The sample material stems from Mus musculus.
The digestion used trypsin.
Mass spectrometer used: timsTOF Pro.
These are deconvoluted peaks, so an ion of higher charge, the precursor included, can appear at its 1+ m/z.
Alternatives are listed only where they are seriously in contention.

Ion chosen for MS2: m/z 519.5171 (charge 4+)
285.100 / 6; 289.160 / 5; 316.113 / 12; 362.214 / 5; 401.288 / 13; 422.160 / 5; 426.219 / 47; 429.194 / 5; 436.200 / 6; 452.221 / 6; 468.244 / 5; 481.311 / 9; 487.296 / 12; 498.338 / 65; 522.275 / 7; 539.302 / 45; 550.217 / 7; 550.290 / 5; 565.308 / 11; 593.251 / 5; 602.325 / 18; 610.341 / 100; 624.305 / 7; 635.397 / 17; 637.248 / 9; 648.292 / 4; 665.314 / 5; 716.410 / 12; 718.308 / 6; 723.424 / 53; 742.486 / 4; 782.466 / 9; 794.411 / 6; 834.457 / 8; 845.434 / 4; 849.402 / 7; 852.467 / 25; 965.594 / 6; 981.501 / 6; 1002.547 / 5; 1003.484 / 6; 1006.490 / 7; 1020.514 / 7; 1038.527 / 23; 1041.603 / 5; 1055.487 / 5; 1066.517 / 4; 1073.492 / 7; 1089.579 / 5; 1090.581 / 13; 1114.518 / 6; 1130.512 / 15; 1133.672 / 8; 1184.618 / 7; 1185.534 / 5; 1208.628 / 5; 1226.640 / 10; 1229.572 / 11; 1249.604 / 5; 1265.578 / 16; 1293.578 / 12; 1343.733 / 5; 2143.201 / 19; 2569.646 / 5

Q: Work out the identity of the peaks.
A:
  285.100 b2
  401.288 y3
  422.160 b3
  452.221 int(HQSV)
  481.311 y4-NH3
  498.338 y4
  550.217 b4
  635.397 y5
  637.248 b5
  718.308 b6-H2O
  782.466 y6
  849.402 b7
  1002.547 y8
  1055.487 b9-H2O
  1066.517 b10-CH4SO
  1073.492 b9
  1089.579 y9
  1130.512 b10
  1208.628 y10-H2O
  1226.640 y10
  1229.572 b11-CH4SO
  1265.578 a11
  1293.578 b11

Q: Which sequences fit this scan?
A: M(+15.99)HHQSVLHSGYFHPLLR
Certainty: 0.99
Other candidates: none close

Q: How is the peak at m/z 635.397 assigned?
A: The ion y5 gives the peak at m/z 635.397; it corresponds to the last 5 residues (HPLLR), charge 1+.